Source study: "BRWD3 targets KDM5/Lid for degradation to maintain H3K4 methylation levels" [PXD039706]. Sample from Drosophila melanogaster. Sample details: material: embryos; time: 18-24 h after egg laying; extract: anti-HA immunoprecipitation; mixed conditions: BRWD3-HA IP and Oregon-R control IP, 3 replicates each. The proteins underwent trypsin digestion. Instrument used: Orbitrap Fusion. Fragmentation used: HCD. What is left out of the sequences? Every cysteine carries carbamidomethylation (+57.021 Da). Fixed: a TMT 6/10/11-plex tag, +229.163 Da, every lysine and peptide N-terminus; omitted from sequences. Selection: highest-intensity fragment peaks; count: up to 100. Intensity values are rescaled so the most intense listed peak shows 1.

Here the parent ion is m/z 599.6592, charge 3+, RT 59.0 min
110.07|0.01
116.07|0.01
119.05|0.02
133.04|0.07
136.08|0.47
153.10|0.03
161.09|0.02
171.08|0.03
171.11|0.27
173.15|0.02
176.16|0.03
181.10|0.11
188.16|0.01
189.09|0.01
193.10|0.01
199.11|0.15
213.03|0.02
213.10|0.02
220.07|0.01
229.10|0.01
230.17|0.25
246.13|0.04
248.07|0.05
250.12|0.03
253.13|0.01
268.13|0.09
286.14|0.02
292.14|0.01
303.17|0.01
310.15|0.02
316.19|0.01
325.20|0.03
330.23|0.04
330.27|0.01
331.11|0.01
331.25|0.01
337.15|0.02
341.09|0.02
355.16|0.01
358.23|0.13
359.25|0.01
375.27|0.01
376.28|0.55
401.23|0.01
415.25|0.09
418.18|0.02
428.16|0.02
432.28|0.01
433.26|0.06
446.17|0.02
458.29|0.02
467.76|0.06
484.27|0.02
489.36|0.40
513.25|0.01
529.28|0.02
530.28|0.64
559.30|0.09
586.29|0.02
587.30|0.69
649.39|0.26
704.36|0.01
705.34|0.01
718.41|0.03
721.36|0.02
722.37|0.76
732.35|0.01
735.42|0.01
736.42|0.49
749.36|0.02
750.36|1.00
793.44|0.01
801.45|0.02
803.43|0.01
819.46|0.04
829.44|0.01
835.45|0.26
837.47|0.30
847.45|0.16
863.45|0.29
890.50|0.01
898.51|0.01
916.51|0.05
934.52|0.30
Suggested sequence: QGN(deam)GYIPTSCLK
Probability correct: 0.99
Mods: deamidation on N3; Bond coverage: 11 of 11; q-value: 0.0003; Organism: Drosophila melanogaster; Precursor neutral mass: 1795.956 Da; Residues the ladder does not order: none
Fragment assignments: 133.04 [immonium C(cam)] | 136.08 [immonium Y] | 161.09 [internal TS-CO] | 171.08 [internal TS-H2O] | 171.11 [internal PT-CO] | 181.10 [internal PT-H2O] | 189.09 [internal TS] | 199.11 [internal PT] | 220.07 [internal SC-CO] | 230.17 [cleaved tag] | 248.07 [internal SC] | 268.13 [internal PTS-H2O] | 286.14 [internal PTS] | 325.20 [y3^2+] | 330.23 [a1] | 358.23 [b1] | 359.25 [y1-NH3] | 376.28 [y1] | 415.25 [b2] | 446.17 [internal PTSC] | 467.76 [y6^2+] | 489.36 [y2] | 513.25 [b3-NH3] | 530.28 [b3] | 559.30 [a4] | 587.30 [b4] | 649.39 [y3] | 718.41 [y4-H2O] | 722.37 [a5] | 732.35 [b5-H2O] | 736.42 [y4] | 750.36 [b5] | 819.46 [y5-H2O] | 835.45 [a6] | 837.47 [y5] | 863.45 [b6] | 916.51 [y6-H2O] | 934.52 [y6]